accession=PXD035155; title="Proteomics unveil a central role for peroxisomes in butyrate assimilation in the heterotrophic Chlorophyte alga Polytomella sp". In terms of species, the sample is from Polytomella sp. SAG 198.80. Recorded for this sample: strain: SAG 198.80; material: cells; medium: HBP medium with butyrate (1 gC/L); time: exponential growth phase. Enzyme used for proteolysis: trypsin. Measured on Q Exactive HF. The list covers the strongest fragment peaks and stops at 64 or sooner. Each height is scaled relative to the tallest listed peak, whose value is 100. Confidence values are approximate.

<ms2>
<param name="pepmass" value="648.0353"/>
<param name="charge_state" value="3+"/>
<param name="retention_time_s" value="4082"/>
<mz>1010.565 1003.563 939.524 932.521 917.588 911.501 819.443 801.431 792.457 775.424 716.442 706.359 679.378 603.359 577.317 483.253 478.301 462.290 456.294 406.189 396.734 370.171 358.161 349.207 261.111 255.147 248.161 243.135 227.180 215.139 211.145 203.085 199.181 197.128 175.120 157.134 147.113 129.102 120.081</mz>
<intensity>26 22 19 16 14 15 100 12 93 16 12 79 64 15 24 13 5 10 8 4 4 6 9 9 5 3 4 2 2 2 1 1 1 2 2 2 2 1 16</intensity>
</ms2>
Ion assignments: immonium F 120.081; y1-H2O 129.102; y1 147.113; b2 197.128; int PI 211.145; int LT 215.139; int LE 243.135; y2 248.161; y3 349.207; int LED 358.161; int PASN 370.171; y4 462.290; b5 478.301; int PASNI 483.253; y5 577.317; b7 679.378; y6 706.359; b8 792.457; y7-H2O 801.431; y7 819.443; y8 932.521; b9 939.524; y9 1003.563; b10 1010.565
Best candidate: VPIPASNIFAILEDLTTK
Match confidence: high, 99%
Mods: none
Elemental formula: C90H148N20O27
Cleavages seen: 13 of 17
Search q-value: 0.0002
Source protein: 6-phosphogluconolactonase (PPAR00522_LOCUS5963, A0A7S0UUJ4)
Location: 191-208
Stretches of unproven order: V1-P2, I3-A5, S6-N7